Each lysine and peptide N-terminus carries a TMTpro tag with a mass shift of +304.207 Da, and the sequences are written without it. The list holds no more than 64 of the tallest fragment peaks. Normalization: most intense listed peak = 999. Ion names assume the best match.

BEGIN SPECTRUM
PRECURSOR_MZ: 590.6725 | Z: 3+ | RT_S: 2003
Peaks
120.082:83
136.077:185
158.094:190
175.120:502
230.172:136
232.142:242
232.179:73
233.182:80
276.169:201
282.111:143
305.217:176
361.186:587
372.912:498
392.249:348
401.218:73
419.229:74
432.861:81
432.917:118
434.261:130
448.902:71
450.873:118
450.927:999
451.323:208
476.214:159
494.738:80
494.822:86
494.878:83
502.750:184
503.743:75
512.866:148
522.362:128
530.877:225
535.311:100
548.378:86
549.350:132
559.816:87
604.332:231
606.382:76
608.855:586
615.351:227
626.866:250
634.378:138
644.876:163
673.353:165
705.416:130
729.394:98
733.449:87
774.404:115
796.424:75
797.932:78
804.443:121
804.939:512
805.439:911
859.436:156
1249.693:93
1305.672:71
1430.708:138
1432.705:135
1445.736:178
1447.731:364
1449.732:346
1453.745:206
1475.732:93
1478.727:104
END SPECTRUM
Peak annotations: [(158.094, "y(1)-NH3"), (175.120, "y(1)"), (232.142, "y(2)"), (305.217, "tag ion"), (361.186, "y(3)"), (434.261, "b(1)"), (476.214, "y(4)"), (535.311, "b(2)"), (559.816, "y(7)-H2O^2"), (606.382, "a(3)"), (634.378, "b(3)"), (705.416, "b(7)^2"), (733.449, "b(4)")]
Top candidate: ETVVKEDEGR - 0.99
Mods: only the fixed ones
Molecular formula: C63[13C]14H130N16[15N]4O26
Error: +7.9 ppm
Intensity explained: 20%
Cleavages seen: 8 of 9
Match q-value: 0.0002
Organism: Mus musculus
Stretches of unproven order: K5-E6

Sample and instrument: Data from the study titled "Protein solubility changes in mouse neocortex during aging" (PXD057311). Sample from Mus musculus. Sample details: run type: fraction series; material: neocortex; fraction: basic pH fraction 42. Proteins were cut into peptides with trypsin. Fragmentation was carried out by HCD, with Orbitrap Exploris 480 as the instrument.